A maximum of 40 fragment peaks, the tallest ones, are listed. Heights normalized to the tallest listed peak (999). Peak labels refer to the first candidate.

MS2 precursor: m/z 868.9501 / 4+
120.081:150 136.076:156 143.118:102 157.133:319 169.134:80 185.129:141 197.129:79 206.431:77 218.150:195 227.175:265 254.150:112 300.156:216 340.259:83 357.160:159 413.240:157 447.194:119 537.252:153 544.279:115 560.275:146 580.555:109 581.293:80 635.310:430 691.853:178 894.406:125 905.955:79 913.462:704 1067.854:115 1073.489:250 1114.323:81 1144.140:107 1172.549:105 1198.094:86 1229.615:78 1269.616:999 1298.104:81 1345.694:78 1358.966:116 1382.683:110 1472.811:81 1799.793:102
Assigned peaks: immonium Y 136.08, a2 157.13, PV-CO internal 169.13, b2 185.13, PV internal 197.13, y2 218.15, LI internal 227.18, IEG internal 300.16, ILL internal 340.26, PVC(+57.02) internal 357.16, b4 413.24, LGEM(+15.99) internal 447.19, y9^2+ 537.25, b5 544.28, PPEEK internal 581.29, y11^2+ 635.31, y12^2+ 691.85, y8 913.46, y9 1073.49, y10 1172.55, y11 1269.62, y12 1382.68
Peptide: ALIDMYIEGIADLGEM(+15.99)ILLLPVC(+57.02)PPEEKDAK (0.45) / ALIDM(+15.99)YIEGIADLGEMILLLPVC(+57.02)PPEEKDAK (0.45)
From protein: Glutathione S-transferase A1 (GSTA1, P08263) | Residues: 90-120

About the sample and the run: Sample origin: Homo sapiens. Experimental condition: clinical group: histologically normal; time: fetal; material: testis; extract: basic reversed-phase peptide fractionation; method: basic reversed-phase fractionation, LTQ Orbitrap Elite; fraction: 01. Digestion protease: trypsin. Frag. method: HCD.